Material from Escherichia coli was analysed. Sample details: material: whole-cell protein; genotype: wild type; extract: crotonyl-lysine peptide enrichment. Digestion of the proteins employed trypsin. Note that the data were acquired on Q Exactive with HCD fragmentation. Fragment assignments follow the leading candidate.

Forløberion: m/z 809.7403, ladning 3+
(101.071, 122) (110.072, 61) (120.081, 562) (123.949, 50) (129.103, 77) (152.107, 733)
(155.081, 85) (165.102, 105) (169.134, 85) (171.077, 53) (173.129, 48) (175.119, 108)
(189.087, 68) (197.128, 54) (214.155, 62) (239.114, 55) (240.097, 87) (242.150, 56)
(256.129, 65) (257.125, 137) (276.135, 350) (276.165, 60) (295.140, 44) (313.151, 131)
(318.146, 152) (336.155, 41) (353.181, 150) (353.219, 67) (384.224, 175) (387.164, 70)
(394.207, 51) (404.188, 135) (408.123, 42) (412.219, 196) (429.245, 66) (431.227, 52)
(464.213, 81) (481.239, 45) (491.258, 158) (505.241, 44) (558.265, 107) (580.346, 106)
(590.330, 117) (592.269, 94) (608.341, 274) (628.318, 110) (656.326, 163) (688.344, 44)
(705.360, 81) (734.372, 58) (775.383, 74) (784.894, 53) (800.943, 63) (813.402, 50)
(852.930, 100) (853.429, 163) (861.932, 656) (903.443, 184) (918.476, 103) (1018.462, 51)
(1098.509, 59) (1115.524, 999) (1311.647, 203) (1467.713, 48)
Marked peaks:
* 175.119 = y1
* 276.165 = y2
* 491.258 = y4
* 628.318 = y5
* 775.383 = y6
* 903.443 = y7
* 1018.462 = y8
* 1115.524 = y9
* 558.265 = y9^2
* 1311.647 = y10
* 656.326 = y10^2
* 734.372 = y12^2
* 784.894 = y13^2
* 813.402 = y14^2
* 861.932 = y15^2
* 918.476 = y16^2
* 189.087 = b2
* 336.155 = b3
* 464.213 = b4
* 592.269 = b5
* 705.360 = b6
* 1098.509 = y9-NH3
* 852.930 = y15-H2O^2
* 853.429 = y15-NH3^2
* 171.077 = b2-H2O
* 318.146 = b3-H2O
* 155.081 = internal PG
* 214.155 = internal QL-CO
* 242.150 = internal QL
* 256.129 = internal PGT
* 257.125 = internal QQ
* 276.135 = internal FQ
* 313.151 = internal PGTG
* 353.219 = internal GVK[Crotonyl]
* 412.219 = internal PGTGV
* 505.241 = internal TFQQ
* 608.341 = internal PGTGVK[Crotonyl]
* 101.071 = imm(Q)
* 110.072 = imm(H)
* 120.081 = imm(F)
Peptide: STFQQLPGTGVK[Crotonyl]PDQFHSQTR [99%]
Formula: C107H163N31O34; Mass error: +0.5 ppm; Share of listed intensity explained: 71%; Backbone bonds with an ion: 17 of 20; Neutral mass: 2426.199 Da; Stretches of unproven order: S1-T2, G10-V11, S18-Q19